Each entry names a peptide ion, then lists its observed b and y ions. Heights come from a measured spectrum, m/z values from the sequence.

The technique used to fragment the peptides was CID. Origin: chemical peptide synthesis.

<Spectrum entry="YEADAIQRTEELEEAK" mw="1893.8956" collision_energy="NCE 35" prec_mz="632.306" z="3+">
<moz>218.1499 293.1132 295.1632 347.1925 364.1503 424.2058 474.2327 474.7296 476.2351 479.1772 524.7565 550.2144 552.7802 589.2778 589.3192 616.8095 653.7991 663.2985 673.3515 708.8701 718.3618 766.3835 774.8625 791.3570 801.9021 839.3837 847.4044 866.4234 874.9023 947.4581 948.4520 1048.5059 1177.5483 1306.5909 1419.6750 1602.7970</moz>
<ab>1 11 1 1 2 1 1 1 1 1 1 1 3 3 3 5 1 1 7 8 2 12 1 1 100 2 1 10 1 1 1 1 1 1 1 1</ab>
<ion>"y2" "b2" "y5^2" "y3" "b3" "y7^2" "b8^2" "y8^2" "y4" "b4" "b9^2" "b5" "y9^2" "b10^2" "y5" "y10^2" "b11^2" "b6" "y11^2" "y12^2" "y6" "y13^2" "b13^2" "b7" "y14^2" "b14^2" "y7" "y15^2" "b15^2" "b8" "y8" "b9" "b10" "b11" "b12" "y14"</ion>
</Spectrum>

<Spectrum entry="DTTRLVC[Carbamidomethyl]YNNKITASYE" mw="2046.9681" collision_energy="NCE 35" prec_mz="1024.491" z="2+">
<moz>311.1237 398.1558 463.2349 469.1929 474.2307 505.2422 520.2563 562.2637 570.2406 587.3148 619.2852 683.3246 683.3326 686.3832 731.3376 739.8746 787.8796 790.3985 811.4196 825.9171 846.4138 865.9302 869.4330 916.4540 925.4625 950.9647 966.9778 1009.4772 1039.5055 1123.5200 1202.5688 1237.5630 1362.5995 1365.6580 1461.6678 1478.7421 1574.7520 1579.7897 1650.8268 1730.8530 1737.8589 1900.9221</moz>
<ab>4 6 1 3 12 1 3 1 15 18 3 10 10 82 45 37 4 29 17 17 36 5 17 6 8 37 100 50 5 31 12 35 18 55 15 81 3 5 3 1 1 1</ab>
<ion>"y2" "y3" "y8^2" "y4" "b4" "b8^2" "y9^2" "b9^2" "y5" "b5" "b10^2" "y6" "b11^2" "b6" "y12^2" "b12^2" "y13^2" "b13^2" "y7" "b14^2" "b7" "y14^2" "b15^2" "y15^2" "y8" "b16^2" "y16^2" "b8" "y9" "b9" "y10" "b10" "y11" "b11" "y12" "b12" "y13" "b13" "b14" "y14" "b15" "b16"</ion>
</Spectrum>

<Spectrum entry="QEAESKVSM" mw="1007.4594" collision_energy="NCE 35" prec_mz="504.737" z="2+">
<moz>150.0583 237.0903 258.1085 276.1465 329.1456 336.1588 337.1612 340.6678 376.1864 386.6954 430.2114 458.1881 464.2537 545.2202 551.2858 673.3151 680.3284 751.3655 772.3835 859.4156 880.4081</moz>
<ab>12 56 14 1 6 8 1 1 18 1 18 10 36 1 100 3 26 39 11 7 1</ab>
<ion>"y1" "y2" "b2" "y5^2" "b3" "y3" "b6^2" "y6^2" "y7^2" "b7^2" "b8^2" "b4" "y4" "b5" "y5" "b6" "y6" "y7" "b7" "b8" "y8"</ion>
</Spectrum>

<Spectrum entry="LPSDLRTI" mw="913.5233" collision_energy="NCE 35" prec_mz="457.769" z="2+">
<moz>132.1019 211.1441 233.1496 251.6710 298.1761 309.1845 352.7005 389.2507 392.2216 401.2269 413.2031 502.3347 526.2871 617.3617 682.3882 704.3937 783.4359 801.4465</moz>
<ab>1 8 1 1 1 1 2 4 7 100 4 8 1 4 1 23 1 7</ab>
<ion>"y1" "b2" "y2" "y4^2" "b3" "y5^2" "y6^2" "y3" "b7^2" "y7^2" "b4" "y4" "b5" "y5" "b6" "y6" "b7" "y7"</ion>
</Spectrum>

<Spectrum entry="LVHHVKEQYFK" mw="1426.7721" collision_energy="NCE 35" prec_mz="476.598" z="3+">
<moz>147.1128 213.1598 229.1259 244.1424 293.1552 293.6766 294.1812 350.2187 357.6765 357.7241 421.7240 422.2454 457.2445 471.2582 486.2747 487.2776 539.7877 567.8063 585.3031 586.3460 608.3171 641.3406 657.8513 714.3457 714.4410 842.4407 843.4835 941.5091 971.5421 1078.5680 1134.6055</moz>
<ab>1 4 1 1 1 1 1 4 2 2 3 3 3 1 1 1 14 2 2 3 100 6 8 5 5 2 1 3 1 1 1</ab>
<ion>"y1" "b2" "y3^2" "b4^2" "y4^2" "b5^2" "y2" "b3" "y5^2" "b6^2" "y6^2" "b7^2" "y3" "y7^2" "b8^2" "b4" "y8^2" "b9^2" "y4" "b5" "y9^2" "b10^2" "y10^2" "y5" "b6" "y6" "b7" "y7" "b8" "y8" "b9"</ion>
</Spectrum>

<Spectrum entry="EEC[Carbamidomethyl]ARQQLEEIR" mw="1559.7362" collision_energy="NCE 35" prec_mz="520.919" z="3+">
<moz>175.1190 209.1264 259.0925 273.6477 288.2030 323.6343 330.1898 387.6636 394.2191 417.2456 419.1231 451.6929 458.2484 508.2349 536.2989 546.2882 571.8174 572.7562 637.2775 646.2614 651.8328 659.3723 693.8195 716.3541 774.3199 787.4308 902.3785 915.4894 1015.4626 1273.5477</moz>
<ab>5 1 4 4 15 1 11 19 5 27 1 3 15 4 83 100 33 18 3 1 22 53 1 1 1 12 1 3 1 1</ab>
<ion>"y1" "y3^2" "b2" "y4^2" "y2" "b5^2" "y5^2" "b6^2" "y6^2" "y3" "b3" "b7^2" "y7^2" "b8^2" "y8^2" "y4" "y9^2" "b9^2" "b10^2" "b5" "y10^2" "y5" "b11^2" "y11^2" "b6" "y6" "b7" "y7" "b8" "b10"</ion>
</Spectrum>